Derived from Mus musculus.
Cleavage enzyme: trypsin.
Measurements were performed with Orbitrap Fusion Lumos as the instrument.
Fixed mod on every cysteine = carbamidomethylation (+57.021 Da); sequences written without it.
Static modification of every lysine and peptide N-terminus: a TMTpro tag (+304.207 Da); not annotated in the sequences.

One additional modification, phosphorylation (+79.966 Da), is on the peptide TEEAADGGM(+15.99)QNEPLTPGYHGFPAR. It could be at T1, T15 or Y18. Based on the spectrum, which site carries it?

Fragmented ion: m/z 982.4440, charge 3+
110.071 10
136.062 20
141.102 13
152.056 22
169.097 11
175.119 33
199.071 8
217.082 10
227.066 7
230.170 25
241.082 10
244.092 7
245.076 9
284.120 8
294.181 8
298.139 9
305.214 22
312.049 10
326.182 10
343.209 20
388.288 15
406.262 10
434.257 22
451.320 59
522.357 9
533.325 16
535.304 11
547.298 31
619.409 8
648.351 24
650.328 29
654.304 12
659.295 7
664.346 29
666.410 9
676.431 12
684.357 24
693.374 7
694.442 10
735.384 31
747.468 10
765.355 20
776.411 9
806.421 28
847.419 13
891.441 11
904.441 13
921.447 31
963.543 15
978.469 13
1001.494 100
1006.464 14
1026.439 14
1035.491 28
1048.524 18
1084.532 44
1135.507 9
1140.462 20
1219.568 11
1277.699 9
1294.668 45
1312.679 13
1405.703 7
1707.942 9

TEEAADGGM(+15.99)QNEPLT(+79.97)PGYHGFPAR, modified at T15. For y7+ at 847.419, y8+ at 904.441 and y9+ at 1001.494, T15 gives a match and placement on Y18 gives none. A fit to b3+ at 664.346, b4+ at 735.384 and b6+ at 921.447 is obtained with T15 and not with T1.

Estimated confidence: 0.99
Ions assigned:
ion	m/z
immonium H	110.071
internal PA-CO	141.102
internal PA	169.097
y1+	175.119
internal NE	244.092
tag ion	305.214
y3-NH3+	326.182
y3+	343.209
b1+	406.262
b2+	535.304
y5+	547.298
internal PGYHGF	659.295
b3+	664.346
y6+	684.357
b4+	735.384
b5+	806.421
y7+	847.419
y8+	904.441
b6+	921.447
b7+	978.469
y9+	1001.494
b8+	1035.491
y10-H3PO4+	1084.532
y12-H3PO4+	1294.668